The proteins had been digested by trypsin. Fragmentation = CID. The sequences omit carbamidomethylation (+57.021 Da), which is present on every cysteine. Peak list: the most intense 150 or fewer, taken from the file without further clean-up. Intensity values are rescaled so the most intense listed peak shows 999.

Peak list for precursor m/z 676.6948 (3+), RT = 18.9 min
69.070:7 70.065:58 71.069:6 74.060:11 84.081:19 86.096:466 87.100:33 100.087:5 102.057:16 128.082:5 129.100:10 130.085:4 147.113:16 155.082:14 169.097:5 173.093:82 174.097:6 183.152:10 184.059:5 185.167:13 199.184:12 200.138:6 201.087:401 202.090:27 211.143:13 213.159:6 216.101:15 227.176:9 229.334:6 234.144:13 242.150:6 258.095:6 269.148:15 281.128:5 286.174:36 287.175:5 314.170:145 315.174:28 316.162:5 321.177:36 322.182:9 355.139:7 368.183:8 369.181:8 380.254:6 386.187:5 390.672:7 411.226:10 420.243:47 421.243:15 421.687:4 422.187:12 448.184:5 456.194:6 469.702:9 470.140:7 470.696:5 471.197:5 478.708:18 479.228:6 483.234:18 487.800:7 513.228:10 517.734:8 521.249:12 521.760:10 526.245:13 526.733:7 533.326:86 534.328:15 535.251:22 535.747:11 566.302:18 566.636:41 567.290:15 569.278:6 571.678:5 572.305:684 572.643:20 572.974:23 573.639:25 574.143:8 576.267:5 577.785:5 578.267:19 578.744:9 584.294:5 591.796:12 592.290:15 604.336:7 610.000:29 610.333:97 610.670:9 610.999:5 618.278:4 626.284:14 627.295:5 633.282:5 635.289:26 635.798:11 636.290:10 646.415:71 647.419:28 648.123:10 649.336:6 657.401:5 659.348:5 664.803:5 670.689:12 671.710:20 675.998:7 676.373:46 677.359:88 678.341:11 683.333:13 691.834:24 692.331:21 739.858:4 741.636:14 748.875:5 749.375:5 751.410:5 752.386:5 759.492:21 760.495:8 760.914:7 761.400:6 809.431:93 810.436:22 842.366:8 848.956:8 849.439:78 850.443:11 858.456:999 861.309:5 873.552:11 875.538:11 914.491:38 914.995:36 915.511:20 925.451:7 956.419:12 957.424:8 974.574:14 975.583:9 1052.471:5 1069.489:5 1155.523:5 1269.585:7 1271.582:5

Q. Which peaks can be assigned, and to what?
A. 147.113 is y1, 74.060 is y1^2+, 234.144 is y2, 321.177 is y3, 420.243 is y4, 533.326 is y5, 646.415 is y6, 759.492 is y7, 380.254 is y7^2+, 873.552 is y8, 974.574 is y9, 487.800 is y9^2+, 760.914 is y13^2+, 809.431 is y14^2+, 572.305 is y15^3+, 914.491 is y16^2+, 610.000 is y16^3+, 201.087 is b2, 314.170 is b3, 411.226 is b4, 925.451 is b8, 1155.523 is b10, 578.267 is b10^2+, 1269.585 is b11, 635.289 is b11^2+, 691.834 is b12^2+, 130.085 is y1-NH3, 752.386 is y13-NH3^2+, 848.956 is y15-H2O^2+, 849.439 is y15-NH3^2+, 626.284 is b11-H2O^2+, 683.333 is b12-NH3^2+, 739.858 is b13-NH3^2+, 173.093 is a2, 286.174 is a3, 670.689 is precursor-H2O^3+, 211.143 is IP internal, 213.159 is IV internal, 227.176 is LI internal, 386.187 is PCK internal, 483.234 is PPCK internal, 70.065 is imm(P), 84.081 is imm(K-NH3), 86.096 is imm(L/I), 71.069 is imm(P) isotope, 87.100 is imm(L/I) isotope, 174.097 is a2 isotope, 202.090 is b2 isotope, 287.175 is a3 isotope, 315.174 is b3 isotope, 322.182 is y3 isotope, 421.243 is y4 isotope, 534.328 is y5 isotope, 572.643 is y15^3+ isotope, 572.974 is y15^3+ 2nd isotope, 647.419 is y6 isotope, 692.331 is b12^2+ isotope, 760.495 is y7 isotope, 914.995 is y16^2+ isotope, 975.583 is y9 isotope

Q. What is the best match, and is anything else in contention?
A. AEIPPCKEETNLIIVSSK (firm, 99%)